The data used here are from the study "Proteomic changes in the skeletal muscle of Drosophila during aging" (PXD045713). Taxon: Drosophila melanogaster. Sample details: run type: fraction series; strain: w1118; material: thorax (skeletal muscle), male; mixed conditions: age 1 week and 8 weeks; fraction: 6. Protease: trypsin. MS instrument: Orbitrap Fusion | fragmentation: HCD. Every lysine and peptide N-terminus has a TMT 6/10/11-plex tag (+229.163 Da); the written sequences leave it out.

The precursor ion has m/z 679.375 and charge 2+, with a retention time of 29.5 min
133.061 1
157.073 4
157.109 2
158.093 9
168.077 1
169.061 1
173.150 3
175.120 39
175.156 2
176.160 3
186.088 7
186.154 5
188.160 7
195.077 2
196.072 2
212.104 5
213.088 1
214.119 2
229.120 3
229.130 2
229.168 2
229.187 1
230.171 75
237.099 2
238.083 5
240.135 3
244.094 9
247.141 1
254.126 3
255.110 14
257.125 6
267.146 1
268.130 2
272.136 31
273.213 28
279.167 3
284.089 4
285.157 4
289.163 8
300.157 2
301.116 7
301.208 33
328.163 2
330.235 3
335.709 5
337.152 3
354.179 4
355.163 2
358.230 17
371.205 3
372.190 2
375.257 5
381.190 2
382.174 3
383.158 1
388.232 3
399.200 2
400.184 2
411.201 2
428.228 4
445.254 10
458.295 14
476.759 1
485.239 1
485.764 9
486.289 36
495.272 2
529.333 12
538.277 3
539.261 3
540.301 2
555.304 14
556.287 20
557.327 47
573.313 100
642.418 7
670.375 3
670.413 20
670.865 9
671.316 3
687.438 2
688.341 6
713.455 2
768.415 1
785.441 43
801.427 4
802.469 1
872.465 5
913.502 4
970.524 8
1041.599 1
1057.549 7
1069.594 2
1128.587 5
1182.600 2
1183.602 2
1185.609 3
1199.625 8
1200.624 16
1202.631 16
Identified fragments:
175.120,y1 +R
289.163,y2 +N
388.232,y3 +V
445.254,y4 +G
573.313,y5 +Q
688.341,y6 +D
801.427,y7 +I
872.465,y8 +A
1057.549,y10 +GQ
301.208,b1 +A
358.230,b2 +G
486.289,b3 +Q
557.327,b4 +A
670.413,b5 +I
785.441,b6 +D
913.502,b7 +Q
970.524,b8 +G
1069.594,b9 +V
157.109,y1-H2O
158.093,y1-NH3
272.136,y2-NH3
371.205,y3-NH3
428.228,y4-NH3
556.287,y5-NH3
671.316,y6-NH3
540.301,b4-NH3
768.415,b6-NH3
273.213,a1
330.235,a2
458.295,a3
529.333,a4
642.418,a5
1041.599,a9
670.375,precursor-H2O^2+
670.865,precursor-NH3^2+
186.088,int. GQ
214.119,int. VN
229.120,int. ID
244.094,int. DQ
257.125,int. GQA
285.157,int. QGV
300.157,int. AID
301.116,int. DQG
399.200,int. QGVN
400.184,int. DQGV
230.171,cleaved tag
Peptide: AGQAIDQGVNR [very high]
Mods: only the fixed ones
Chemical formula: C53[13C]4H97N18[15N]O19
Calculated monoisotopic mass: 1356.7313 Da
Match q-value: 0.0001
Measured neutral mass: 1356.735 Da